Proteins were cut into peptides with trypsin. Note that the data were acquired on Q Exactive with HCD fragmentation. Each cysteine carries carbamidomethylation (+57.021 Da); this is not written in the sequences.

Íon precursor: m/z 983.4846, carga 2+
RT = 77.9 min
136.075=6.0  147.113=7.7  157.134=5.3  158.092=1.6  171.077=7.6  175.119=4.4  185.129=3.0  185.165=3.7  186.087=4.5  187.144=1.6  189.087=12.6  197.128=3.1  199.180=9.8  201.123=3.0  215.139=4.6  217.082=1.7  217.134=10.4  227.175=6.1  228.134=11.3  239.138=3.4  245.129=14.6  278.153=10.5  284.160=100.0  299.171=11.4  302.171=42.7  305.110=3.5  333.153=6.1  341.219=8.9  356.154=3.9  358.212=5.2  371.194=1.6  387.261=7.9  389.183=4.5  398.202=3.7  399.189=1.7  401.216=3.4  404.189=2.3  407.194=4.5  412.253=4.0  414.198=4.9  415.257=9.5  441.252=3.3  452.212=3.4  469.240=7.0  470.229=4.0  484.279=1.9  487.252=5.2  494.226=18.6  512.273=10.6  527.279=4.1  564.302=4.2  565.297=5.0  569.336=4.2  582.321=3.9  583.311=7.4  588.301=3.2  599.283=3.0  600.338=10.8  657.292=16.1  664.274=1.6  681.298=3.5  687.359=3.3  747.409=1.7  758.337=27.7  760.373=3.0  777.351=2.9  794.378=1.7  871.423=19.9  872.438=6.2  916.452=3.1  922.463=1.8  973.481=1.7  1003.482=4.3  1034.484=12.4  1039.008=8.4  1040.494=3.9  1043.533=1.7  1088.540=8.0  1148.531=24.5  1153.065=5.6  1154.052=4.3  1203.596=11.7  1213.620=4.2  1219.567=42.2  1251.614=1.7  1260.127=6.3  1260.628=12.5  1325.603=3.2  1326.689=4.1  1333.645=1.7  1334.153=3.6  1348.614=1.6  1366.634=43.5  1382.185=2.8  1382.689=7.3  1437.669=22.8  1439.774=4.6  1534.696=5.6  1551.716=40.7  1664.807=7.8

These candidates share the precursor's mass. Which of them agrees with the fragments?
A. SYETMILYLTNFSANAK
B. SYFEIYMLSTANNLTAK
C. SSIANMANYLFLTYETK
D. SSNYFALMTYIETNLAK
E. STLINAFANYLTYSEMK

E. In terms of matched b and y ions, the counts are 1 for A, 4 for B, 1 for C, 1 for D and 19 for E.

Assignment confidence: very strong, 99%
What each peak is: {"136.075": "Imm-Y", "147.113": "y(1)", "158.092": "NA-28 internal", "171.077": "b(2)-18", "186.087": "NA internal", "187.144": "TL-28 internal", "189.087": "b(2)", "197.128": "TL-18 internal", "199.180": "LI-28 internal", "215.139": "TL internal", "217.082": "SE internal", "227.175": "LI internal", "228.134": "IN internal", "278.153": "y(2)", "284.160": "b(3)-18", "299.171": "INA internal", "302.171": "b(3)", "341.219": "LIN internal", "387.261": "a(4)", "389.183": "y(3)-18", "407.194": "y(3)", "412.253": "LINA internal", "415.257": "b(4)", "494.226": "y(4)", "512.273": "b(5)-17", "582.321": "b(6)-18", "583.311": "b(6)-17", "600.338": "b(6)", "657.292": "y(5)", "747.409": "b(7)", "758.337": "y(6)", "871.423": "y(7)", "1034.484": "y(8)", "1148.531": "y(9)", "1219.567": "y(10)", "1348.614": "y(11)-18", "1366.634": "y(11)", "1437.669": "y(12)", "1534.696": "y(13)-17", "1551.716": "y(13)", "1664.807": "y(14)"}